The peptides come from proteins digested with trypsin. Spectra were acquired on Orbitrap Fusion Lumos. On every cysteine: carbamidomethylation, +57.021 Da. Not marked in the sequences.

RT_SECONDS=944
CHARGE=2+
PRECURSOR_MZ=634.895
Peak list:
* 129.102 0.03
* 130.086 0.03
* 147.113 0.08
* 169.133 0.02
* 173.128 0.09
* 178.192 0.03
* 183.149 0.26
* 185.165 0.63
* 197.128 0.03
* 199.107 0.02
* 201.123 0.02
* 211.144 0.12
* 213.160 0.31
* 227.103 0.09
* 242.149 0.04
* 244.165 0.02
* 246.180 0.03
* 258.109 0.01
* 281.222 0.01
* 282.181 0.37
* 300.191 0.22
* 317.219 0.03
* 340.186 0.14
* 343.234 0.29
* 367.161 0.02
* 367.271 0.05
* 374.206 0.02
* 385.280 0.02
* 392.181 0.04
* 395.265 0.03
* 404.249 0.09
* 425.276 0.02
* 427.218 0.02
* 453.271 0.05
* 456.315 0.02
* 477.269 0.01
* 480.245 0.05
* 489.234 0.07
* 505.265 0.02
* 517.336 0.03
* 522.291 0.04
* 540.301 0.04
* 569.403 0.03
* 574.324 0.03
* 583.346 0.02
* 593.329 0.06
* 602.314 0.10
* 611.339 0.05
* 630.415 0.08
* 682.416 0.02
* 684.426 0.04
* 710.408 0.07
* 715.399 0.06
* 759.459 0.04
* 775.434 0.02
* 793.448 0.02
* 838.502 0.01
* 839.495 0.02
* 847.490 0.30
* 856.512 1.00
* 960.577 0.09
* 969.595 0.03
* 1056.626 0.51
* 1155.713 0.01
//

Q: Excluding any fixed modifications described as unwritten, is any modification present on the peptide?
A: None to report.

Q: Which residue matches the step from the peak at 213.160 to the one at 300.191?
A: The distance between the peaks is 87.031, which fits the residue mass of serine (S), 87.032.

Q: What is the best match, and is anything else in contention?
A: LVSIPELLSAVK
Conf.: 99%
Could also be: n/a

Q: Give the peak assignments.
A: y1 = 147.113; y2 = 246.180; y3 = 317.219; y4 = 404.249; y5 = 517.336; y6 = 630.415; y7 = 759.459; y8 = 856.512; y9 = 969.595; y10 = 1056.626; b2 = 213.160; b3 = 300.191; y1-18 = 129.102; y1-17 = 130.086; y8-18 = 838.502; b3-18 = 282.181; b4-18 = 395.265; a2 = 185.165; SI-28 internal = 173.128; IP-28 internal = 183.149; PE-28 internal = 199.107; SI internal = 201.123; IP internal = 211.144; PE internal = 227.103; IPE internal = 340.186; SIPE internal = 427.218; IPEL internal = 453.271; PELLS internal = 540.301; PELLSA internal = 611.339

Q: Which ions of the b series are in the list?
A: b2 and b3.

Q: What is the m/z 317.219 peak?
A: The signal at m/z 317.219 is annotated y3: the last 3 residues (AVK), charge 1+.

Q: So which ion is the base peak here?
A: The peak at m/z 856.512 is assigned to y8, which represents the last 8 residues (PELLSAVK), charge 1+.